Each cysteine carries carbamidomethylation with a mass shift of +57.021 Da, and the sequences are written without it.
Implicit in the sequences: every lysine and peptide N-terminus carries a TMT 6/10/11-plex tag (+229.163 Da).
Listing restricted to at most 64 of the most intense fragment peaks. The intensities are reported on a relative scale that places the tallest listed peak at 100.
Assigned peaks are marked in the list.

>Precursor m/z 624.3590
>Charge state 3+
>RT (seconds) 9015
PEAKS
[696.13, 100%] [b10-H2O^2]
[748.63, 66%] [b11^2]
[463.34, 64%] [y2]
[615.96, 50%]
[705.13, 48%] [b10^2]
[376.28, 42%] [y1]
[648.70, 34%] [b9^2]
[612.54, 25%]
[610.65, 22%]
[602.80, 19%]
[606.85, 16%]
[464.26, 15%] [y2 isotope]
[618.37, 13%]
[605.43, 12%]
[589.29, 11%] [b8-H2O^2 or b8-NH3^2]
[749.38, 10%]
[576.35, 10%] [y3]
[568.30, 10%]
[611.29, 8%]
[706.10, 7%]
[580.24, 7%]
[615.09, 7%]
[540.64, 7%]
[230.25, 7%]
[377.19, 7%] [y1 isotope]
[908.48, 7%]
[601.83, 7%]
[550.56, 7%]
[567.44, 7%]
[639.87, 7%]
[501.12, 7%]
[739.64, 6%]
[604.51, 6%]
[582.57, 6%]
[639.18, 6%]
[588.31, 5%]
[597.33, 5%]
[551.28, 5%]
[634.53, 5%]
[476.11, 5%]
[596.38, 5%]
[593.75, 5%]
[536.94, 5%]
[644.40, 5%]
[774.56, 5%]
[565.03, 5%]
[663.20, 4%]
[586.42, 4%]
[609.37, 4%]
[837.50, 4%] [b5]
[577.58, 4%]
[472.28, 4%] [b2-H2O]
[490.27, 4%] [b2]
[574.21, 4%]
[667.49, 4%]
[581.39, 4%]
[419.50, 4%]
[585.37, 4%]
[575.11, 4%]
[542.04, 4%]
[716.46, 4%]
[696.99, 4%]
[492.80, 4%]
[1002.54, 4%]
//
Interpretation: LFM[Oxidation]SLLEDTLSK
Probability: 80%
Alternatives: none in contention
Neutral mass: 1870.055 Da

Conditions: This sample is of Homo sapiens origin. Sample details: fraction: 5. Digested with trypsin. Spectra were recorded on Orbitrap Fusion Lumos using CID fragmentation. Low-resolution MS/MS; allow 0.5 m/z on fragment masses.